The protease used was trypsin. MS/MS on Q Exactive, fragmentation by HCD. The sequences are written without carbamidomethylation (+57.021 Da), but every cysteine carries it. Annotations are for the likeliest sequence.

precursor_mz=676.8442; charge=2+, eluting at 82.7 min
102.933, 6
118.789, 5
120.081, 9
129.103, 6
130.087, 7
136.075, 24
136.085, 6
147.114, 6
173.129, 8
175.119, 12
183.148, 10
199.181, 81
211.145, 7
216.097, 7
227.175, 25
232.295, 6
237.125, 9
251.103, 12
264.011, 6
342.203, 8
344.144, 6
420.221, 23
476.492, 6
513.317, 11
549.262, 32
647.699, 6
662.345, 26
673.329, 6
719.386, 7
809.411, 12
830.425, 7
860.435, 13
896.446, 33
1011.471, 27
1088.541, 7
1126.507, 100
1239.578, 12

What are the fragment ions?
120.081,imm(F)
175.119,y1
199.181,a2
227.175,b2
342.203,b3
344.144,LDD internal
420.221,y4
549.262,y5
662.345,y6
809.411,y7
896.446,y8
1011.471,y9
1126.507,y10
1239.578,y11

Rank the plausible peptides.
ILDDSFIEGTSR (firm, 99%)

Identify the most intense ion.
m/z 1126.507 = y10; the last 10 residues (DDSFIEGTSR), charge 1+.

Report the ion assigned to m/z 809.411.
Ion: y7. m/z: 809.411. Corresponds to the last 7 residues (FIEGTSR), charge 1+.